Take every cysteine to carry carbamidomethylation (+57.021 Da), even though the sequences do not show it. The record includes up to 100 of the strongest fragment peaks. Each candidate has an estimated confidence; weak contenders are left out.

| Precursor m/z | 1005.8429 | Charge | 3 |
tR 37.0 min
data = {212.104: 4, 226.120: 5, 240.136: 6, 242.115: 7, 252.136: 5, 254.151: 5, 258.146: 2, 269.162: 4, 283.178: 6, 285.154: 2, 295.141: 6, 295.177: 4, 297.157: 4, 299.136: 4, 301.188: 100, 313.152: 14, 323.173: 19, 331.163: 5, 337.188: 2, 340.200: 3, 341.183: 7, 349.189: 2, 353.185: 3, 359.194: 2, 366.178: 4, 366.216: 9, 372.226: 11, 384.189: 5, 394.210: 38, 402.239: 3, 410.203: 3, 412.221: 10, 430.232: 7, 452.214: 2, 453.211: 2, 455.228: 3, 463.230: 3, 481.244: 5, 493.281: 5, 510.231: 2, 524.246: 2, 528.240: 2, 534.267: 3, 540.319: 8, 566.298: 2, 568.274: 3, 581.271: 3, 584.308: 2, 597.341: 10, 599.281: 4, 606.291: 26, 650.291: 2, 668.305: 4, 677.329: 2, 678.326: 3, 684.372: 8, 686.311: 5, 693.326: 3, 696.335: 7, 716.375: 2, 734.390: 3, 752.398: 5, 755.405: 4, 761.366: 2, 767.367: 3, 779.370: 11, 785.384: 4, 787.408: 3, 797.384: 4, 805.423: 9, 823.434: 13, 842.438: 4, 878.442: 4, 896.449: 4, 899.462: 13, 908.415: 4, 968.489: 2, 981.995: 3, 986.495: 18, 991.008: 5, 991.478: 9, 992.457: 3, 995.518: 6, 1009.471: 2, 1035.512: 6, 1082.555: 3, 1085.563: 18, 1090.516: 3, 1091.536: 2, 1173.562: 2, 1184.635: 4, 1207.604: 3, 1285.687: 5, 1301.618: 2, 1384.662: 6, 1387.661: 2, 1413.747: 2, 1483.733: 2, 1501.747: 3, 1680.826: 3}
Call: VTASAPGPAAPDPPGTGASGATVVSGSASGPAAPGK
Estimated confidence: 0.99
Mods: none | Molecular formula: C128H207N37O47 | Monoisotopic mass: 3014.4945 Da | Precursor mass error: +4.1 ppm | Intensity explained: 66% | Backbone bonds with an ion: 19 of 35 | From protein: Transcription initiation factor TFIID subunit 5 (TAF5, Q15542) | Observed mass: 3014.507 Da | Residues the ladder does not order: V1-S4, P6-G7, P8-A9, P11-D12, P13-S19, G20-A21, P31-A32, P34-K36
Marked peaks:
y3	301.188
y4	372.226
y6	540.319
y7	597.341
y8	684.372
y9	755.405
y10	842.438
y11	899.462
y12	986.495
y13	1085.563
y14	1184.635
y15	1285.687
y17	1413.747
y24(2+)	991.008
b4	359.194
b5	430.232
b7	584.308
b9	752.398
b10	823.434
b12	1035.512
y3-H2O	283.178
y12-H2O	968.489
y18-NH3	1483.733
y24-H2O(2+)	981.995
y29-H2O(2+)	1207.604
b3-H2O	254.151
b4-H2O	341.183
b5-H2O	412.221
b7-H2O	566.298
b9-H2O	734.390
b10-H2O	805.423
a5	402.239
internal-APG	226.120
internal-PAA	240.136
internal-SGP	242.115
internal-PGP	252.136
internal-GPAA	297.157
internal-SAPG	313.152
internal-APGP	323.173
internal-TASA	331.163
internal-PAAP	337.188
internal-PPGT	353.185
internal-PGTGA	384.189
internal-PGPAA	394.210
internal-PPGTG	410.203
internal-PAAPD	452.214
internal-PPGTGA	481.244

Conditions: Derived from Homo sapiens. Conditions of this sample: strain: Flp-In T-REx HEK293; material: cell lysate; genotype: stable expression of EGFP-CALCOCO1; treatment: bait: EGFP-CALCOCO1; extract: GFP immunoprecipitate. The digesting enzyme was trypsin. Instrument used: Q Exactive. Fragmentation used: HCD.